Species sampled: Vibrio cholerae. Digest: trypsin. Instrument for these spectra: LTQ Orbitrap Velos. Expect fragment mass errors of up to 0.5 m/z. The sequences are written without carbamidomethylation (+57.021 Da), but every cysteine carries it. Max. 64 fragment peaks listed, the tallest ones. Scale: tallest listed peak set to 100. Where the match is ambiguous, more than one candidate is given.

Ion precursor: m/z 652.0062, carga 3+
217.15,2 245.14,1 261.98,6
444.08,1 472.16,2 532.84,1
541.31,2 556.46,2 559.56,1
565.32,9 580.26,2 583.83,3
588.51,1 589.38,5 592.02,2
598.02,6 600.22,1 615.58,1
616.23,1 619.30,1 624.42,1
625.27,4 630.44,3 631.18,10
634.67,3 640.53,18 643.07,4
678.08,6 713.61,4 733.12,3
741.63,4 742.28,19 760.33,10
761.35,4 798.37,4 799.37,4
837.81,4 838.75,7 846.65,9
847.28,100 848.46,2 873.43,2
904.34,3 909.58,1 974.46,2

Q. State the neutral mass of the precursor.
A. 1952.997 Da, from (m/z − 1.00728) × 3.

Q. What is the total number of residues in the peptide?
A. 19 amino acid residues.

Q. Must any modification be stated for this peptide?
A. Yes, oxidation on M1.

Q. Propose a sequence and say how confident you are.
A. M(ox)NPIGAGSVHTLPSNTTLK
Confidence: 99%

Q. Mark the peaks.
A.
* 760.33 = y7
* 974.46 = y9
* 556.46 = y10^2
* 678.08 = y13^2
* 713.61 = y14^2
* 798.37 = y16^2
* 847.28 = y17^2
* 565.32 = y17^3
* 261.98 = b2
* 472.16 = b4
* 541.31 = b11^2
* 598.02 = b12^2
* 640.53 = y12-18^2
* 742.28 = y15^2 or y7-18
* 761.35 = y7+i